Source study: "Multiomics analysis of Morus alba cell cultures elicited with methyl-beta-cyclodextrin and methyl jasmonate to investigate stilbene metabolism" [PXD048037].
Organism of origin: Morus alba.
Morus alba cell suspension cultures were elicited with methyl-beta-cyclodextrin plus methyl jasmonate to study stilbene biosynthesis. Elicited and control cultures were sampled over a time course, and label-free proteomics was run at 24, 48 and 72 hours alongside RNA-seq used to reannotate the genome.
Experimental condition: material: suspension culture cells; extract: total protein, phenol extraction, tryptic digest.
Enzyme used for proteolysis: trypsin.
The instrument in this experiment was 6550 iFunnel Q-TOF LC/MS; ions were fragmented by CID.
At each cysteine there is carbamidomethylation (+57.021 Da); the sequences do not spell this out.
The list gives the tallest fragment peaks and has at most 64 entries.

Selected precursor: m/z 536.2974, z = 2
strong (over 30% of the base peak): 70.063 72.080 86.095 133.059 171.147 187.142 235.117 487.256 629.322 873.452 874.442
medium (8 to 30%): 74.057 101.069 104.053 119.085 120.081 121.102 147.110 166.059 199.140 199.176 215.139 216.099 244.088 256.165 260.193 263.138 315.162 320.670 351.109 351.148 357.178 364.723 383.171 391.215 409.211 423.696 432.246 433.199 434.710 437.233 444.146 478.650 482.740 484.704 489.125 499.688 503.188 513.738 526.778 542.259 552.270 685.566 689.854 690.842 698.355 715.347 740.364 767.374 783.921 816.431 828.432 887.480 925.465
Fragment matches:
immonium P 70.063
immonium V 72.080
immonium L/I 86.095
a(2) 171.147
b(2) 199.140
b(3) 256.165
y(2) 260.193
y(8)^2 437.233
y(7) 816.431
y(8) 873.452
b(9) 925.465
Match: VVGPCEVAIK
Probability: 90%
Not ruled out: none in contention
Molecular formula: C47H82N12O14S; Calculated monoisotopic mass: 1070.5794 Da; Precursor error: +0.8 ppm; Intensity explained: 32%; Bond coverage: 4 of 9; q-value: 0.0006; Protein: Carboxypeptidase (L484_017046, W9SAG0); Location: 297-306